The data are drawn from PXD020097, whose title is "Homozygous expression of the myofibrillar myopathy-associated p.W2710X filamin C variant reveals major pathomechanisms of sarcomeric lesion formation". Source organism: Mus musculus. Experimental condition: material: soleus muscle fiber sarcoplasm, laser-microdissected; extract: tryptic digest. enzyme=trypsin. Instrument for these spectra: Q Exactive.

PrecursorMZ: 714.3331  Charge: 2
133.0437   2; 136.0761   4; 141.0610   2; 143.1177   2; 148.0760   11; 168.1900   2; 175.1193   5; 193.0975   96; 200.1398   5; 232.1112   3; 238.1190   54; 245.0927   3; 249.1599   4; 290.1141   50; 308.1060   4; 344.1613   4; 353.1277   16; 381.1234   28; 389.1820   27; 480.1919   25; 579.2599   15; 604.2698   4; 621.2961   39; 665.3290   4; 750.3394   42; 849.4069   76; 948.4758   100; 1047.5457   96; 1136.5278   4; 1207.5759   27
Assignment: [+57.0215]-YC[+57.0215]VVVENSTGSR
Certainty: 0.85
Not ruled out: nothing close
Modified residues: carbamidomethylation on the N-terminus and carbamidomethylation on C2
Calculated monoisotopic mass: 1426.6511 Da
Precursor mass error: +0.4 ppm
Matched intensity: 76%
Backbone bonds with an ion: 7 of 11
Source protein: Titin (Ttn, A2ASS6)
Taxon: Mus musculus
Observed mass: 1426.652 Da
Annotated peaks: 948.4758 y9 | 193.0975 a1 | 1047.5457 y10 | 849.4069 y8 | 750.3394 y7 | 621.2961 y6 | 381.1234 b2 | 1207.5759 y11 | 480.1919 b3 | 353.1277 a2 | 579.2599 b4 | 175.1193 y1 | 136.0761 imm(Y) | 604.2698 y6-17 | 133.0437 imm(C(cam))